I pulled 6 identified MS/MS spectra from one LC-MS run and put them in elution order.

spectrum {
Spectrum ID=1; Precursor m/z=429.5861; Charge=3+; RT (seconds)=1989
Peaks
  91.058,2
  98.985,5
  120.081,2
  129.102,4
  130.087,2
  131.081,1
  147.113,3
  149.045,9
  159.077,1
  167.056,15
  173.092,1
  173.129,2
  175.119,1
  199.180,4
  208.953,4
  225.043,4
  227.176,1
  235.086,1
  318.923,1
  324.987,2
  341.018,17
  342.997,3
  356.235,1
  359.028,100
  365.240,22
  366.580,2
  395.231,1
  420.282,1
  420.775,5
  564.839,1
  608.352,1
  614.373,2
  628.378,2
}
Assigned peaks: y1 +K = 147.11, y10++ = 564.84, y11++ +S = 608.35, b2 +AS = 159.08, y1-H2O = 129.10, y1-NH3 = 130.09, y6-NH3++ = 356.24, a2 = 131.08
Proposed sequence: ASSIEARQAILK
Match confidence: 0.90
Error: +0.8 ppm | Share of listed intensity explained: 7%

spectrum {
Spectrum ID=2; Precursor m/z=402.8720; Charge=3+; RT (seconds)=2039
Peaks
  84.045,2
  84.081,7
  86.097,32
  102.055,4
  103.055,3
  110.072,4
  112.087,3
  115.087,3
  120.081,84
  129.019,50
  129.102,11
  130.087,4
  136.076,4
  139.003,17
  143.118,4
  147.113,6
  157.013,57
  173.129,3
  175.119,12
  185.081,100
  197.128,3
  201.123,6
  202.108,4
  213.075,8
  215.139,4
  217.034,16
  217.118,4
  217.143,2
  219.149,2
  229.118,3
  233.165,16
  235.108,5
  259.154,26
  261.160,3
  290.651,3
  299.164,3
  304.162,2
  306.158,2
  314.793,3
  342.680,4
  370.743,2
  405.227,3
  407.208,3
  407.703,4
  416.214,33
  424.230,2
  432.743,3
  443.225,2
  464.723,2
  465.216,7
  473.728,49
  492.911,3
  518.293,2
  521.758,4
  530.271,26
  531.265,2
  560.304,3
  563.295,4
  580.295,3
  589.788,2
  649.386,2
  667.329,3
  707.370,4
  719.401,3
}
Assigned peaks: y1 +R = 175.12, y2 +E = 304.16, y4++ +HR = 299.16, y5++ +S = 342.68, y6++ +F = 416.21, y7++ +D = 473.73, y8++ +L = 530.27, b2 +FL = 261.16, y4-NH3 = 580.30, y4-NH3++ = 290.65, y5-NH3 = 667.33, y6-H2O++ = 407.21, y6-NH3++ = 407.70, y7-H2O++ = 464.72, y7-NH3++ = 465.22, y8-NH3++ = 521.76, b7-H2O++ = 443.23, a2 = 233.17, int LD-CO = 201.12, int LD = 229.12, int FS = 235.11, imm(E-H2O) = 84.05, imm(L/I) = 86.10, imm(E) = 102.06, imm(H) = 110.07, imm(R-NH3) = 112.09, imm(F) = 120.08
Proposed sequence: FLDFSHRER
Match confidence: 0.99
Error: +0.0 ppm | Share of listed intensity explained: 46%

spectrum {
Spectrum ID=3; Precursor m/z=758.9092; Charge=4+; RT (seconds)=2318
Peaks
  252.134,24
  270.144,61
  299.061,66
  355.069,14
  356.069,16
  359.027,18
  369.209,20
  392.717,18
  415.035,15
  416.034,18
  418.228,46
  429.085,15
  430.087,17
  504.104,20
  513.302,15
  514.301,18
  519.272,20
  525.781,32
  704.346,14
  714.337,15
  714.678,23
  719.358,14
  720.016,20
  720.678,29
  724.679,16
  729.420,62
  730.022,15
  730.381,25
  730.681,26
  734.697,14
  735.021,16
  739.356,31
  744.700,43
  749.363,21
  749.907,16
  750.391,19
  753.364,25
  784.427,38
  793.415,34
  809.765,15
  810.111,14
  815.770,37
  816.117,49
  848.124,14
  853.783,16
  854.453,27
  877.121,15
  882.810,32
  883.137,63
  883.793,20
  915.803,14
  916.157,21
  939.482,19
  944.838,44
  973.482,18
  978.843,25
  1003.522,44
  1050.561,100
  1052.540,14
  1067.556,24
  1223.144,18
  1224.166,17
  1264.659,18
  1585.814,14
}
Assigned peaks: y4 = 418.23, y5 +T = 519.27, y7 +PL = 729.42, y10 +PSH = 1050.56, y10++ = 525.78, y15 = 1585.81, y15++ = 793.42, y19++ = 1003.52, y20++ +K = 1067.56, y23++ +PTI = 1223.14, y23+++ = 815.77, y24+++ +N = 853.78, y25+++ +S = 882.81, y27+++ +SV = 944.84, b10++ = 514.30, y15-H2O++ = 784.43, b3-H2O = 270.14, b4-H2O = 369.21, y25+++ iso1 = 883.14
Proposed sequence: VTSVSNPTIKPHSVPSHTLPSHPLTPSSK
Match confidence: 0.90
Error: -0.5 ppm | Share of listed intensity explained: 44%

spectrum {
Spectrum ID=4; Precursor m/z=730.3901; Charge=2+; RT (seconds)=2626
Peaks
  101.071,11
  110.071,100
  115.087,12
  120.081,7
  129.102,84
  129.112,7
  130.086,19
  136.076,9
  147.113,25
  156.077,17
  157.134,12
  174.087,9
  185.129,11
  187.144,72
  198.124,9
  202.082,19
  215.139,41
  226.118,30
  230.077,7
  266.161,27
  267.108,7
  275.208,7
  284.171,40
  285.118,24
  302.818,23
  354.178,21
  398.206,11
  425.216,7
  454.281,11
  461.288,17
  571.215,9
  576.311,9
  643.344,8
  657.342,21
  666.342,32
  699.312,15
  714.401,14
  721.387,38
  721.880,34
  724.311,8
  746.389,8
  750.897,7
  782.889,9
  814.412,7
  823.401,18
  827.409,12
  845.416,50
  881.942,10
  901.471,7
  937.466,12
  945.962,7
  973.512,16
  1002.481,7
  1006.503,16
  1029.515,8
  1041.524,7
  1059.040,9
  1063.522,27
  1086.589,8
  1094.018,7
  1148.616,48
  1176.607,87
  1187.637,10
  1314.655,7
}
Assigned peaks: y1 +K = 147.11, y2 +H = 284.17, y4 +GL = 454.28, y6 +YE = 746.39, b2 +AL = 185.13, b6 = 714.40, b8 +YE = 1006.50, b9 +G = 1063.52, b10 +L = 1176.61, b11++ +H = 657.34, y1-H2O = 129.10, y1-NH3 = 130.09, y2-H2O = 266.16, a2 = 157.13, a10 = 1148.62, precursor-H2O++ = 721.39, precursor-NH3++ = 721.88, imm(H) = 110.07, imm(R) = 129.11, imm(Y) = 136.08
Proposed sequence: ALMRLEYEGLHK
Match confidence: 0.99
Error: +0.2 ppm | Share of listed intensity explained: 49%

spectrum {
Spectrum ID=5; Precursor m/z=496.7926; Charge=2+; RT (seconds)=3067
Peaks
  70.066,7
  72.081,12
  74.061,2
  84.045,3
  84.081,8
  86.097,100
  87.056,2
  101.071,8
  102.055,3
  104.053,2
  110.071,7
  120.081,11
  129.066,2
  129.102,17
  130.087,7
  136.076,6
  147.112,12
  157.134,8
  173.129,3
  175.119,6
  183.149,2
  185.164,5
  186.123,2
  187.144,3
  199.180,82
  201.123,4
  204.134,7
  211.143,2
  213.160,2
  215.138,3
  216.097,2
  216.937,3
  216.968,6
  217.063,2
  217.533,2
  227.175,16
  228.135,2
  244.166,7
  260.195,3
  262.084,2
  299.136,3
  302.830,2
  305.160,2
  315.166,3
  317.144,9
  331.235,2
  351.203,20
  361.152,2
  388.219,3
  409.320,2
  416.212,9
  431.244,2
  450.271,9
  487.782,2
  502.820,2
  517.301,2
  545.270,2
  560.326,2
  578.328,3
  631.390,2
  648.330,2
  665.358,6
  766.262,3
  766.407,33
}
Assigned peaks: y1 +K = 147.11, y2 +G = 204.13, y3 +F = 351.20, y4 +V = 450.27, y5 +Q = 578.33, y6 +S = 665.36, y7 +T = 766.41, b2 +LI = 227.18, y1-H2O = 129.10, y1-NH3 = 130.09, y2-H2O = 186.12, y6-NH3 = 648.33, y8-H2O++ = 431.24, a2 = 199.18, precursor-H2O++ = 487.78, int IT-CO = 187.14, int IT = 215.14, int SQ = 216.10, int QV = 228.14, int TSQ-H2O = 299.14, int SQV = 315.17, int TSQ = 317.14, int TSQV = 416.21, imm(V) = 72.08, imm(T) = 74.06, imm(Q-NH3) = 84.05, imm(K-NH3) = 84.08, imm(L/I) = 86.10, imm(Q) = 101.07, imm(F) = 120.08
Proposed sequence: LITSQVFGK
Match confidence: 0.99
Error: +0.4 ppm | Share of listed intensity explained: 78%

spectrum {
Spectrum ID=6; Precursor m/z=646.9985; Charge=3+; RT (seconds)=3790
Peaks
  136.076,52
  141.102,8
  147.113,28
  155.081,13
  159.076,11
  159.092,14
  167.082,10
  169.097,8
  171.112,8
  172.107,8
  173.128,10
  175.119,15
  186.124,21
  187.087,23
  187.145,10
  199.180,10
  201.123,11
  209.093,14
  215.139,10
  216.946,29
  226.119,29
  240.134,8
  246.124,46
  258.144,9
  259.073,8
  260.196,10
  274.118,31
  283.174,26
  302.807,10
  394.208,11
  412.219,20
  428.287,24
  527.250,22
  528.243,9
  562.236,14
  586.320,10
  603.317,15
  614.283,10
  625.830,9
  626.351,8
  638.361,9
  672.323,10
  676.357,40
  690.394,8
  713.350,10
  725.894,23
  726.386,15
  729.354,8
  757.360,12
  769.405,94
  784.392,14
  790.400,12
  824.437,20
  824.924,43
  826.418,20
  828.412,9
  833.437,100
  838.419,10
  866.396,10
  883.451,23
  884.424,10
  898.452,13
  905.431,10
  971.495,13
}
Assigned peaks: y1 +R = 175.12, y6 = 690.39, y10++ = 625.83, y11++ +T = 676.36, y12++ +V = 725.89, y13++ +S = 769.41, y14++ +Q = 833.44, b2 +SW = 274.12, y14-H2O++ = 824.44, y14-NH3++ = 824.92, a2 = 246.12, imm(W) = 159.09
Proposed sequence: SWQSVTFERQPASFIR
Match confidence: 0.90
Error: -0.6 ppm | Share of listed intensity explained: 38%

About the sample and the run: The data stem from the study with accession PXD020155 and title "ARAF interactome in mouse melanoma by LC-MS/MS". Organism: Mus musculus. Sample conditions: strain: NRAS-mutated mouse melanoma cells; material: cultured melanoma cells; medium: HAM F-12 with 10% fetal bovine serum; extract: anti-ARAF immunoprecipitation, on-bead tryptic digest. The peptides come from proteins digested with trypsin. Fragment spectra were generated by HCD and measured on Q Exactive HF-X.